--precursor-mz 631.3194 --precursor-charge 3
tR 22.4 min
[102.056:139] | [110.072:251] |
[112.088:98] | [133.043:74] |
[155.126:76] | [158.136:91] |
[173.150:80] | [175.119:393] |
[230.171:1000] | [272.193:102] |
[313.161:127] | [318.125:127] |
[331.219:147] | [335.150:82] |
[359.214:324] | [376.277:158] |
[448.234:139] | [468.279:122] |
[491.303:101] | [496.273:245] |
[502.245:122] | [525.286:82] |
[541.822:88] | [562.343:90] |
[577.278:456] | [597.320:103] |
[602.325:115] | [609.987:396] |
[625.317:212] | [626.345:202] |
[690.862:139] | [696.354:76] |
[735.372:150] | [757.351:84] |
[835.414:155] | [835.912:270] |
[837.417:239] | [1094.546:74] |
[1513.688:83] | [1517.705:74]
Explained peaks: 175.12 y1; 335.15 y2; 448.23 y3; 577.28 y4; 525.29 y6^2; 359.21 b1; 496.27 b2; 625.32 b3; 313.16 b3^2; 696.35 b4; 318.13 y2-17; 331.22 a1; 468.28 a2; 597.32 a3; 609.99 p-64^3; 102.06 imm E; 110.07 imm H; 112.09 imm R-17; 133.04 imm C(cam); 230.17 tag ion
Sequence: (tmt)-EHEAM(ox)K(tmt)DELC(cam)R (confident, 99%)
Formula: C72[13C]8H132N20[15N]2O26S2 | Mass error: +1.6 ppm | Intensity explained: 65% | Protein match: Microfibrillar-associated protein 5 (Mfap5, Q9QZJ6) | Protein positions: 122-132 | Neutral mass: 1890.936 Da

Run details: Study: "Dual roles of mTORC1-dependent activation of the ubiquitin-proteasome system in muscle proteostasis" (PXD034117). The sample originates from Mus musculus. Recorded for this sample: material: skeletal muscle. Protease used: trypsin. Mass spectrometer: Q Exactive HF.